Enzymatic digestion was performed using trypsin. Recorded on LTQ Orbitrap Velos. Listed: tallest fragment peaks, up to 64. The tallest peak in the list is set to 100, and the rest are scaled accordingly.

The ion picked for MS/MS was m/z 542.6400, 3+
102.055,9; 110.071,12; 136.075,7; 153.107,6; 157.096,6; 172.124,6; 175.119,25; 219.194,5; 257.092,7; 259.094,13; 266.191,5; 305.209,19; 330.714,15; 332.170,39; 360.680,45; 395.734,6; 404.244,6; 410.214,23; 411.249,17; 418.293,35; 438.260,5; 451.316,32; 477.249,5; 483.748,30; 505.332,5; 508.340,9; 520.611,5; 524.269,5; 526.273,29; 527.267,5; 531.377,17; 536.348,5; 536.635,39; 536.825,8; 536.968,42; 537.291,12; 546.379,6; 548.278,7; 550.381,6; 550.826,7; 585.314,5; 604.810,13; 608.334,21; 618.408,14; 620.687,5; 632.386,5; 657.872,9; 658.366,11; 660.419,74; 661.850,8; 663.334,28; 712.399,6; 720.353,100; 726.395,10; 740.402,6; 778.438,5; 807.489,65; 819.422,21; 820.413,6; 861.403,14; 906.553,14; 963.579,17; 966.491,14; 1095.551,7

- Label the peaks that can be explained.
  - y1, 175.119
- y3, 411.249
- y4, 526.273
- y5, 663.334
- y5^2+, 332.170
- y6, 720.353
- y6^2+, 360.680
- y7, 819.422
- y7^2+, 410.214
- y8, 966.491
- y8^2+, 483.748
- y9^2+, 548.278
- y10^2+, 604.810
- b1, 418.293
- b2, 531.377
- b3, 660.419
- b4, 807.489
- b5, 906.553
- b6, 963.579
- b7^2+, 550.826
- b8^2+, 608.334
- b9^2+, 657.872
- b10^2+, 726.395
- prec-H2O^3+, 536.635
- prec-NH3^3+, 536.968
- internal-VG, 157.096
- imm(E), 102.055
- imm(H), 110.071

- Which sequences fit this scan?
  (+304.21)-ILEFVGHDVHR
Reliability: very strong

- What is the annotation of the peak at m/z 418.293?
  m/z 418.293 is identified as b1, representing the first residue (I), charge 1+.